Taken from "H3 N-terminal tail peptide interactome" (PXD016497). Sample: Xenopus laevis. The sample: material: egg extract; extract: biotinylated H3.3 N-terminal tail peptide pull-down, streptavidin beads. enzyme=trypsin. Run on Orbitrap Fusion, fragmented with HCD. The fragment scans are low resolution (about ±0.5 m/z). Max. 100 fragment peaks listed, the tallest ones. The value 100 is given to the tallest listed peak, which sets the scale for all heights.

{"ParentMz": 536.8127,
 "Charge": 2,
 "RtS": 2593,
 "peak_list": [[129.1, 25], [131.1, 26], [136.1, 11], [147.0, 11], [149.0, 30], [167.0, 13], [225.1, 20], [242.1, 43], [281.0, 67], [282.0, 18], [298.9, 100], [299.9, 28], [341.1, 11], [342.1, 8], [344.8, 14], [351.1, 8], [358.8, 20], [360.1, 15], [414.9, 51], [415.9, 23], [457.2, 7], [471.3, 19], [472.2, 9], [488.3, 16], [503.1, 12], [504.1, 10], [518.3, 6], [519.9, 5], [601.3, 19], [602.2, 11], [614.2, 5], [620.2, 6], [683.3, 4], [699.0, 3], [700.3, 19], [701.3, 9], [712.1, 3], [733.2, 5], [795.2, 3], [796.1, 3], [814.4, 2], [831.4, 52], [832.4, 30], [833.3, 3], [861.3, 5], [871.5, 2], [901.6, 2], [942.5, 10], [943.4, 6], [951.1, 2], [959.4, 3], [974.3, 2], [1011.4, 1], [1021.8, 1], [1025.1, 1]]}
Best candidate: LQMVLQAAAK
Confidence in the match: almost certain, 99%
Precursor error: -0.2 ppm; Intensity explained: 33%; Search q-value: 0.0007; Observed mass: 1071.611 Da
Ions assigned: 129.1: y1-H2O | 147.0: y1 | 225.1: b2-NH3 | 242.1: b2 | 472.2: b4 | 488.3: y5 | 601.3: y6 | 683.3: y7-NH3 | 700.3: y7 | 701.3: y7 isotope | 814.4: y8-NH3 | 831.4: y8 | 832.4: y8 isotope | 942.5: y9-NH3 | 943.4: y9-NH3 isotope | 959.4: y9